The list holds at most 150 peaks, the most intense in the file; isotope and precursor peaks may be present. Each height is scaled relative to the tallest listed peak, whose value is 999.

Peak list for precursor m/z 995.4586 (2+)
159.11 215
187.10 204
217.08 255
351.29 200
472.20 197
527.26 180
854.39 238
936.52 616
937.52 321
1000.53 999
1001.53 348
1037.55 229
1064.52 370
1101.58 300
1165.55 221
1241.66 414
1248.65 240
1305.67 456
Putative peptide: SVDTSMGFTPLGGIM[Oxidation]M[Oxidation]GTR
Confidence in the match: 0.60
Other contenders: another sequence or form, probability 0.40
Observed mass: 1988.903 Da
Identified fragments: 854.39 (y8) | 1064.52 (y10) | 1165.55 (y11) | 187.10 (b2) | 1000.53 (y10-CH4SO) | 1101.58 (y11-CH4SO) | 1305.67 (y13-CH4SO) | 472.20 (b5-H2O) | 159.11 (a2) | 1001.53 (y10-CH4SO 13C)

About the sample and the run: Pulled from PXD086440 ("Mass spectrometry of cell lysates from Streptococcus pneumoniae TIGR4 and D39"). The study's record names Streptococcus pneumoniae TIGR4 and Streptococcus pneumoniae D39. Sample conditions: strain: D39; genotype: wild type; material: cell lysate; extract: size-exclusion fractions 4-5, >10 kDa, SDS-PAGE band. The protease used was trypsin. Measured on Q Exactive HF.